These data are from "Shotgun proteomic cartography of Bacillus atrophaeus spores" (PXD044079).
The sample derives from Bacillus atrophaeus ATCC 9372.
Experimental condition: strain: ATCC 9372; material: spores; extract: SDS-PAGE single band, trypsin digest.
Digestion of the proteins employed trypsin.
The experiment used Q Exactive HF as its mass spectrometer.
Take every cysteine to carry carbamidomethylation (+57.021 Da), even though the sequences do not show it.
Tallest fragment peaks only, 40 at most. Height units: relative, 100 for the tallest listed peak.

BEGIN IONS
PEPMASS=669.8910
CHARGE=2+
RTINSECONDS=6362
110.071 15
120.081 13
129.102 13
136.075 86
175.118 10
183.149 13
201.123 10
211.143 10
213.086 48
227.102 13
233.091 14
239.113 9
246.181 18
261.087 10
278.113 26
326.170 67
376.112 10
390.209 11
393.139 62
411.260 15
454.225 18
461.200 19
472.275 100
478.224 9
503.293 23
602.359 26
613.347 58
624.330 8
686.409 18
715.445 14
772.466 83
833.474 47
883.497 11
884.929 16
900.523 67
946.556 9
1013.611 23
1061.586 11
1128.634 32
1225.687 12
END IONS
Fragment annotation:
175.118 y1+
183.149 a2+
211.143 b2+
213.086 int. PD
326.170 b3+
390.209 y3+
454.225 int. PDIQ
503.293 y4+
602.359 y5+
613.347 y11++
624.330 b6+
715.445 y6+
772.466 y7+
883.497 y8-NH3+
900.523 y8+
1013.611 y9+
1128.634 y10+
1225.687 y11+
Sequence: IPDIQGLVLQSR
Confidence: high, 99%
Mods: none
Chemical formula: C59H103N17O18
Backbone bonds with an ion: 10 of 11
Taxon: Bacillus atrophaeus
Observed mass: 1337.767 Da
Residues the ladder does not order: Q10-S11
Another precursor seems to contribute: YNDIFTIPEVK, charge 2, m/z 669.85; its peaks: y2+ 246.181, b2+ 278.113, b3+ 393.139, y4+ 472.275, y6+ 686.409, y7+ 833.474, y8+ 946.556, y9+ 1061.586